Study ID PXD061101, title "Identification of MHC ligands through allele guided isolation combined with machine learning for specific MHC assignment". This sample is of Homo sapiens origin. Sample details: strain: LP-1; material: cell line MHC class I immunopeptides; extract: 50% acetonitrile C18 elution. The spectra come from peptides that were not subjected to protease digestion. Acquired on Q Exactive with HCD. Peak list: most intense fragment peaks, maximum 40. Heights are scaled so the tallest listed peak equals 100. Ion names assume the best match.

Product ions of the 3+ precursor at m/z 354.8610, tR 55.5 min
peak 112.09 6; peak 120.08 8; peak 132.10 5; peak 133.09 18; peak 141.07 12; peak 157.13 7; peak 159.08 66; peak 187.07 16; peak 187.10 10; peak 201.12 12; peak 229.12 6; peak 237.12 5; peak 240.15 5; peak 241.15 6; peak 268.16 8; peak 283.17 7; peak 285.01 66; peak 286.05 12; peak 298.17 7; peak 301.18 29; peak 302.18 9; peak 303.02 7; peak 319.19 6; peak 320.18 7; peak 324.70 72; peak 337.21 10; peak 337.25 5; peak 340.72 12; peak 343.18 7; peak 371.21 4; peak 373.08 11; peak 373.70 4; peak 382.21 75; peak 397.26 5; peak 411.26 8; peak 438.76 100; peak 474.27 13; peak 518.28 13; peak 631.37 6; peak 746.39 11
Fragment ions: y4(2+) = 268.16, y5(2+) +L = 324.70, y6(2+) +D = 382.21, y7(2+) +L = 438.76, y8(2+) +A = 474.27, b2 +DA = 187.07, y3-NH3 = 371.21, y4-NH3 = 518.28, y5-NH3 = 631.37, y6-NH3 = 746.39, y6-NH3(2+) = 373.70, a2 = 159.08, int LD-CO = 201.12, int LD = 229.12, R-NH3 immonium = 112.09, F immonium = 120.08
Candidate: DALDLFRGR - very high
Modifications: none
Mass error: -0.6 ppm
Matched intensity: 60%
Bonds covered: 5 of 8
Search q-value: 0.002
Species: Homo sapiens
Precursor neutral mass: 1061.561 Da